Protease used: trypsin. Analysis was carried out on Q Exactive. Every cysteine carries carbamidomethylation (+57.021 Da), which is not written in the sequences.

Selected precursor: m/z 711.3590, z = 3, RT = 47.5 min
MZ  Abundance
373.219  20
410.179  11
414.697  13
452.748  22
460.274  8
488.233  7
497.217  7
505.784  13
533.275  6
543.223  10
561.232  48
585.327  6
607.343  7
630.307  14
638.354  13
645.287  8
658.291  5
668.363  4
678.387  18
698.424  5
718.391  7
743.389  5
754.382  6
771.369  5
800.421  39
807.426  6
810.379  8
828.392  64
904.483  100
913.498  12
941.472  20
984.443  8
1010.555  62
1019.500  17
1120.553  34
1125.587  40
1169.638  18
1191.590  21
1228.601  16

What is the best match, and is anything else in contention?
PGGSFDPLGLATDPEAFAELK, 0.99

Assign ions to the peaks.
460.274: y4, 607.343: y5 +F, 678.387: y6 +A, 807.426: y7 +E, 904.483: y8 +P, 452.748: y8 2+, 1019.500: y9 +D, 1120.553: y10 +T, 1191.590: y11 +A, 561.232: b6, 658.291: b7 +P, 771.369: b8 +L, 828.392: b9 +G, 941.472: b10 +L, 1228.601: b13 +ATD, 543.223: b6-H2O, 810.379: b9-H2O, 645.287: internal PEAFAE

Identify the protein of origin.
Chlorophyll a-b binding protein 2, chloroplastic (LHCB1.1, P0CJ48), residues 192 to 212; number of other genes with the same peptide: 8.